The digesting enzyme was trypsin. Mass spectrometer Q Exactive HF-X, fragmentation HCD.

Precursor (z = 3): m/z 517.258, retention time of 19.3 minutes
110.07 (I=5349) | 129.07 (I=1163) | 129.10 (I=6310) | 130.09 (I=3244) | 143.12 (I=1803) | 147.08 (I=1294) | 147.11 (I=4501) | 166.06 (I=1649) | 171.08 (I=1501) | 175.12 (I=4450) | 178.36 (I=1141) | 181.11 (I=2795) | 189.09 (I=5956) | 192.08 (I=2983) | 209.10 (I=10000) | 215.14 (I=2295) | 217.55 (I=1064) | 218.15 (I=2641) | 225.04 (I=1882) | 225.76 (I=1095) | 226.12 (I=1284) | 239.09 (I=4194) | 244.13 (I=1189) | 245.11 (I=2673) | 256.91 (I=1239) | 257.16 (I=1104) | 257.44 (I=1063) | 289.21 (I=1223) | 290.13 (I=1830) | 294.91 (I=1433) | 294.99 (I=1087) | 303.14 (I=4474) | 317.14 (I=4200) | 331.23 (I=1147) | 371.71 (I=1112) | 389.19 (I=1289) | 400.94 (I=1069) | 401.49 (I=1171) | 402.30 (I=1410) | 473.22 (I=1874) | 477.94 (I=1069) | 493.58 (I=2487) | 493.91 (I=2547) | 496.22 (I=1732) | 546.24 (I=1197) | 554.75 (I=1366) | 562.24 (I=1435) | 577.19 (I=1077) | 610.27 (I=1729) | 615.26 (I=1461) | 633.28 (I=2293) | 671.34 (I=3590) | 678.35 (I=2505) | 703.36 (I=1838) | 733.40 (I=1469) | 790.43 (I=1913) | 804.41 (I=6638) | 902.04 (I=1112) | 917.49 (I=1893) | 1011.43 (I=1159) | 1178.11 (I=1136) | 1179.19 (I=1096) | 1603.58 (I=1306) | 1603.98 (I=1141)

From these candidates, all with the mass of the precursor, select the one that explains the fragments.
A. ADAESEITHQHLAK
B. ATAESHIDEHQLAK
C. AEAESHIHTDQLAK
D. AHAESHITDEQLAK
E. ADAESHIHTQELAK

D

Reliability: 99%
Peaks accounted for:
m/z 110.07: H immonium
m/z 129.10: y1-H2O
m/z 130.09: y1-NH3
m/z 147.11: y1
m/z 181.11: a2
m/z 209.10: b2
m/z 218.15: y2
m/z 317.14: b6^2
m/z 331.23: y3
m/z 493.58: y13^3
m/z 493.91: y13^3 13C
m/z 496.22: b5
m/z 546.24: b10^2
m/z 610.27: b11^2
m/z 615.26: b6-H2O
m/z 633.28: b6
m/z 671.34: y12^2
m/z 703.36: y6
m/z 804.41: y7
m/z 917.49: y8